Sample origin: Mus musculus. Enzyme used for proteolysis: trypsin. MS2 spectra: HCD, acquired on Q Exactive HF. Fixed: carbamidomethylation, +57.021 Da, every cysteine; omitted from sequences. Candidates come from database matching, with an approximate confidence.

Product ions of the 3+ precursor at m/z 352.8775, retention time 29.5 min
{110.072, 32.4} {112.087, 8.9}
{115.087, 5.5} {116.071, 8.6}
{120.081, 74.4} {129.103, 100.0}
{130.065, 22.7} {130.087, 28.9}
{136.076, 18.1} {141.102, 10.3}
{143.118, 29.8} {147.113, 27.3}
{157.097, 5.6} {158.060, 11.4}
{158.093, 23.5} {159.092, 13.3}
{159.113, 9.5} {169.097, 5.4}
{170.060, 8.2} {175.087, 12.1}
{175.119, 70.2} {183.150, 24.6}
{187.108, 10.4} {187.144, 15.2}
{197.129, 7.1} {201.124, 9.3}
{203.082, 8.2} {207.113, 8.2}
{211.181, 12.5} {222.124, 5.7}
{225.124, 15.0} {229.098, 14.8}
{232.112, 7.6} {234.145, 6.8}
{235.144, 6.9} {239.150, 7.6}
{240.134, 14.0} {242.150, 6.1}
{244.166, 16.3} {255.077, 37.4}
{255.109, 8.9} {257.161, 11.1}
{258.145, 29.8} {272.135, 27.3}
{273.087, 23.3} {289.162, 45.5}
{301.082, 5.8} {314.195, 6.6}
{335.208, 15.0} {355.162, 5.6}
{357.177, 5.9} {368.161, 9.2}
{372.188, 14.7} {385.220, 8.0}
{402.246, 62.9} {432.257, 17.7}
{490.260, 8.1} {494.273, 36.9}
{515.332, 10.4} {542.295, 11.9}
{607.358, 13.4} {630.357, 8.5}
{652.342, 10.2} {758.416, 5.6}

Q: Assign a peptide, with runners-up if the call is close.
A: GIKQDLINR
Chance of being right: 0.99
Other candidates: none close

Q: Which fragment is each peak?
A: R-17 immonium (112.087), b3-18(2+) (141.102), a2 (143.118), y1-17 (158.093), y1 (175.119), y2-17 (272.135), y2 (289.162), int QDL (357.177), int KQD (372.188), y3-17 (385.220), y3 (402.246), y4 (515.332), b5 (542.295), y5 (630.357), y6 (758.416)

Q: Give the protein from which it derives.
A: SAP domain-containing ribonucleoprotein (Sarnp, Q9D1J3), residues 29 to 37.

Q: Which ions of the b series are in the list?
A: b5.

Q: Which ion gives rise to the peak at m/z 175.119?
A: For m/z 175.119, the assignment is y1: the last residue (R), charge 1+.

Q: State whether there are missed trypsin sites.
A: 1 found, after K3.